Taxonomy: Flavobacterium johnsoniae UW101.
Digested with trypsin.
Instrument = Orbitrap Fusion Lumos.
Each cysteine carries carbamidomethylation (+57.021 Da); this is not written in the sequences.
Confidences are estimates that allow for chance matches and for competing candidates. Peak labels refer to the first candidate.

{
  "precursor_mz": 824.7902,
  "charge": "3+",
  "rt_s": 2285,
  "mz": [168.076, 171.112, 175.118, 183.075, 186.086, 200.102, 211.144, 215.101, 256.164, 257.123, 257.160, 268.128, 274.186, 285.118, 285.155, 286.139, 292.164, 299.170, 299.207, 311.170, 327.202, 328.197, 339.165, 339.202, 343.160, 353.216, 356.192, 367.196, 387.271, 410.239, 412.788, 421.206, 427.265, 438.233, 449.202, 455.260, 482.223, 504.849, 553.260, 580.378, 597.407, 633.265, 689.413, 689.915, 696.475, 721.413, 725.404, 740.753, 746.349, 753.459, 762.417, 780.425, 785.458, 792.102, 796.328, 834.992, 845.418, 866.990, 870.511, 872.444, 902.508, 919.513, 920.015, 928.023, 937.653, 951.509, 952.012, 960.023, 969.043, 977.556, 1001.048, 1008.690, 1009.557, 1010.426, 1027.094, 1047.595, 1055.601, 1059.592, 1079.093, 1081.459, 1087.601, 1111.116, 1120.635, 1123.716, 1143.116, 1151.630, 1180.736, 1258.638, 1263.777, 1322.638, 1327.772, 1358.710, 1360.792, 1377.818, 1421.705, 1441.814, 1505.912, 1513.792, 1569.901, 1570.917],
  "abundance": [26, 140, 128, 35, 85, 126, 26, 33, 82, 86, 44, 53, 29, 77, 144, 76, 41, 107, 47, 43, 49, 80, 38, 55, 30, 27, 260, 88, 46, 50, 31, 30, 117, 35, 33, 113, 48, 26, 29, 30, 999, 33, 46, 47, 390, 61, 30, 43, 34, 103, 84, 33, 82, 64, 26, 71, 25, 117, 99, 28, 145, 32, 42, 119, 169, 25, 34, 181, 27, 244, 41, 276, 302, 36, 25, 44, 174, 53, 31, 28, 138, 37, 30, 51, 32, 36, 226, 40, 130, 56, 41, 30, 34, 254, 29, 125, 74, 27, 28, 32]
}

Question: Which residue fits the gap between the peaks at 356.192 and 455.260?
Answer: Subtraction gives 99.068, which matches the residue mass of valine (V) (99.068).

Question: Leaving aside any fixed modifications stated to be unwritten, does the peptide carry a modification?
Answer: Yes, this peptide carries oxidation on M12.

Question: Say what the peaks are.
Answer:
175.118 → y1
274.186 → y2
387.271 → y3
597.407 → y5
299.207 → y5^2+
696.475 → y6
412.788 → y7^2+
937.653 → y8
1008.690 → y9
504.849 → y9^2+
1123.716 → y10
1180.736 → y11
1327.772 → y12
1441.814 → y13
721.413 → y13^2+
1569.901 → y14
785.458 → y14^2+
866.990 → y15^2+
902.508 → y16^2+
960.023 → y17^2+
1009.557 → y18^2+
1087.601 → y20^2+
725.404 → y20^3+
1151.630 → y21^2+
171.112 → b2
299.170 → b3
356.192 → b4
455.260 → b5
257.160 → y2-NH3
580.378 → y5-NH3
1263.777 → y12-CH4SO
1377.818 → y13-CH4SO
689.413 → y13-CH4SO^2+
1505.912 → y14-CH4SO
753.459 → y14-CH4SO^2+
834.992 → y15-CH4SO^2+
870.511 → y16-CH4SO^2+
928.023 → y17-CH4SO^2+
951.509 → y17-NH3^2+
977.556 → y18-CH4SO^2+
1001.048 → y18-NH3^2+
1055.601 → y20-CH4SO^2+
1079.093 → y20-NH3^2+
1143.116 → y21-NH3^2+
339.165 → b4-NH3
438.233 → b5-NH3
328.197 → a4
427.265 → a5
186.086 → internal QG
200.102 → internal AQ
211.144 → internal PI
215.101 → internal VD
256.164 → internal GVV
257.123 → internal AQG
285.155 → internal QGV
286.139 → internal VDA
292.164 → internal YK
449.202 → internal VDAY
689.915 → y13-CH4SO^2+ isotope
952.012 → y17-NH3^2+ isotope
1570.917 → y14 isotope

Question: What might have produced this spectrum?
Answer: VAQGVVDAYKNM[+15.9949]GDAIKVPIIVR
Posterior probability: 99%
Could also be: none found